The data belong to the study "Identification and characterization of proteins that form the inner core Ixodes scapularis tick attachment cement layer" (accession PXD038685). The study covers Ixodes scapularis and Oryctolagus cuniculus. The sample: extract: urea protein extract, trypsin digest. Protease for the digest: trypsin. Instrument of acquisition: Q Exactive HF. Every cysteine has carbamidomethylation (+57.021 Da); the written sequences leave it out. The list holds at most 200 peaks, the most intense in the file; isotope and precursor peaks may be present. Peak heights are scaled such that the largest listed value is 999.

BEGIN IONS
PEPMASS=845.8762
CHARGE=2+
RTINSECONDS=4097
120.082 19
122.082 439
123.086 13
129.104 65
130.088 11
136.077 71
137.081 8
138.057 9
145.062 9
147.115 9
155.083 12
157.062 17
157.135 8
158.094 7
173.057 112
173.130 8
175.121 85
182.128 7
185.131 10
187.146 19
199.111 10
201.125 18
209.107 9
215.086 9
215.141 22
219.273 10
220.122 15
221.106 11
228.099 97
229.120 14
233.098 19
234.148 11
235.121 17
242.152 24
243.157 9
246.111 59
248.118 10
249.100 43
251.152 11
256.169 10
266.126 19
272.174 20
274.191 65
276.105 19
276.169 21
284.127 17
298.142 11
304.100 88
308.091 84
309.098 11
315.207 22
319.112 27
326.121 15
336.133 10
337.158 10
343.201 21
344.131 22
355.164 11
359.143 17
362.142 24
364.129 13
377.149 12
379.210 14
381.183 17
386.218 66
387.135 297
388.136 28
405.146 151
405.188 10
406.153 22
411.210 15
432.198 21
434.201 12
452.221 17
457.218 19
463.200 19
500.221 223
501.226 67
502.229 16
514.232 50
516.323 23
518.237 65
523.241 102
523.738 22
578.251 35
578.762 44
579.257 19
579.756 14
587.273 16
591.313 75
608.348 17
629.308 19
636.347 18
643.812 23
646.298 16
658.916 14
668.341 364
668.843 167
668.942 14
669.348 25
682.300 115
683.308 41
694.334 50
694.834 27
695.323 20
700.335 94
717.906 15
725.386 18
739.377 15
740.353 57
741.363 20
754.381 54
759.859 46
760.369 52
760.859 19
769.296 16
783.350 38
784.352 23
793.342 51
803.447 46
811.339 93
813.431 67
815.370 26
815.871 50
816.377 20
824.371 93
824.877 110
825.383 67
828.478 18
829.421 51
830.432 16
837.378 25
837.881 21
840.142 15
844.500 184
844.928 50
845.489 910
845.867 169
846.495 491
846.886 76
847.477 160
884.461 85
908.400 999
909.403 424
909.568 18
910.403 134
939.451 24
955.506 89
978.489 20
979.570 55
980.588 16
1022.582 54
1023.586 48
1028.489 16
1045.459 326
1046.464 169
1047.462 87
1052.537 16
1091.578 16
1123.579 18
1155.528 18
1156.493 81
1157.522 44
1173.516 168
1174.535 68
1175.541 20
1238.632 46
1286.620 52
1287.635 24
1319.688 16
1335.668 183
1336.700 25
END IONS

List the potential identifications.
[+43.0058]-EMTIQHPESCYRP (high)

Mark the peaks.
272.174,y_2
682.300,y_5
811.339,y_6
908.400,y_7
1045.459,y_8
523.241,y_8(2+)
1173.516,y_9
587.273,y_9(2+)
1286.620,y_10
643.812,y_10(2+)
694.334,y_11(2+)
759.859,y_12(2+)
173.057,b_1
304.100,b_2
405.146,b_3
518.237,b_4
646.298,b_5
783.350,b_6
793.342,y_6-18
514.232,y_8-18(2+)
1155.528,y_9-18
1156.493,y_9-17
578.251,y_9-18(2+)
578.762,y_9-17(2+)
387.135,b_3-18
500.221,b_4-18
432.198,b_7-17(2+)
145.062,a_1
276.105,a_2
377.149,a_3
837.378,prec-17(2+)
187.146,internal TI-28
215.086,internal MT-18
215.141,internal TI
233.098,internal MT
235.121,internal HP
242.152,internal IQ
266.126,internal QH
343.201,internal TIQ
379.210,internal IQH
136.077,imm. Y
137.081,imm. Y+i
243.157,internal IQ+i
388.136,b_3-18+i
406.153,b_3+i
501.226,b_4-18+i
502.229,b_4-18+2i
523.738,y_8(2+)+i
683.308,y_5+i
694.834,y_11(2+)+i
784.352,b_6+i
837.881,prec-17(2+)+i
909.403,y_7+i
910.403,y_7+2i
1046.464,y_8+i
1047.462,y_8+2i

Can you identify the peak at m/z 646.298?
The peak at m/z 646.298 comes from b_5, that is, the first 5 residues (EMTIQ), charge 1+.

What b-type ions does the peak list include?
b1, b2, b3, b4, b5 and b6.

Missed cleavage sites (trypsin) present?
None present.

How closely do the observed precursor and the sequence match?
Calculated m/z: 845.8692; error: +8.2 ppm.